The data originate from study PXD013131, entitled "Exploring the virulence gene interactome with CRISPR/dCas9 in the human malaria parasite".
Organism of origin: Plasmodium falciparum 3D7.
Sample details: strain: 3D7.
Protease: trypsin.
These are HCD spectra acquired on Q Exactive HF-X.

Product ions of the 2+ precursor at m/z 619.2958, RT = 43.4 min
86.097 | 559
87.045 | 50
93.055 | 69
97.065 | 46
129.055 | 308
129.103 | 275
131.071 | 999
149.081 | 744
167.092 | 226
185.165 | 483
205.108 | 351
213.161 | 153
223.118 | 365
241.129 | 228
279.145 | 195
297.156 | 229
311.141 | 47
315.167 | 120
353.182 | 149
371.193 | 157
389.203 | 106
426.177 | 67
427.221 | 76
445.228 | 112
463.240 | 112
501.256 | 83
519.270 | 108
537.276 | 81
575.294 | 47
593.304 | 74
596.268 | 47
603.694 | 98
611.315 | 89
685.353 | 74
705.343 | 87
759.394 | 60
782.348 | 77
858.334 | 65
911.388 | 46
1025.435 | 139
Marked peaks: y5 = 596.27, y6 = 782.35, y7 = 911.39, y8 = 1025.44, b2 = 213.16, y1-18 = 129.10, a2 = 185.17, imm(L/I) = 86.10
Candidate sequences:
#1 IVNEWNYDGK (very likely)
PTMs: none
Matched intensity: 24%
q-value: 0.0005
Neutral mass: 1236.577 Da
Stretches of unproven order: I1-V2, N6-K10